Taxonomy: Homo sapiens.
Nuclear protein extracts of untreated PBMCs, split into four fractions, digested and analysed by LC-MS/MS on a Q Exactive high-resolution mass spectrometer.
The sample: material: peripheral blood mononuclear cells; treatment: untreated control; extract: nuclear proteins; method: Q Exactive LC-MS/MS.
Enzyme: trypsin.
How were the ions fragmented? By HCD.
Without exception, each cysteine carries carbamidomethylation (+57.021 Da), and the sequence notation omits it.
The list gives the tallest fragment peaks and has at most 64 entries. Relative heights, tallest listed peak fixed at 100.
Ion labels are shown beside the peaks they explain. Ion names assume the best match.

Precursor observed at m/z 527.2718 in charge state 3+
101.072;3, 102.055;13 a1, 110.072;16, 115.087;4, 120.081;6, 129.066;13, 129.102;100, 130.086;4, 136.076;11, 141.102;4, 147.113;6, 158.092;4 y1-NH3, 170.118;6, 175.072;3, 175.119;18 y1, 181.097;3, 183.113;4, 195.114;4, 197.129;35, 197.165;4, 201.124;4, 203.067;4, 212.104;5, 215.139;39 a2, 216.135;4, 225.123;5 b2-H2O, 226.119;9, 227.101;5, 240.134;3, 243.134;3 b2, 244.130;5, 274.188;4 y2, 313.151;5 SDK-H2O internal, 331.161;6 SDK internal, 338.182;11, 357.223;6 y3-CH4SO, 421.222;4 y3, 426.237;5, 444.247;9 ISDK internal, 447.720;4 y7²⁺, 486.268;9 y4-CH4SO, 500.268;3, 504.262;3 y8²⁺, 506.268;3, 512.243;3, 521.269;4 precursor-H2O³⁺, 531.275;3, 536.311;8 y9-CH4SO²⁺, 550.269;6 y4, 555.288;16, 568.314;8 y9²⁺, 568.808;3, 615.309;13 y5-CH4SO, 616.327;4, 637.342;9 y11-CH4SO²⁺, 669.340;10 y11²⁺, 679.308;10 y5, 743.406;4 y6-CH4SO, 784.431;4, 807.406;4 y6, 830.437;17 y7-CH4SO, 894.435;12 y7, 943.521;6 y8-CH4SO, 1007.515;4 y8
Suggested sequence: EISDKISKEEM[Oxidation]VR, high, 99%
Formula: C65H114N18O25S | Monoisotopic mass: 1578.7923 Da | From protein: Sister chromatid cohesion protein PDS5 homolog B (PDS5B, Q9NTI5) | Organism: Homo sapiens | Residues the ladder does not order: E1-I2, S3-D4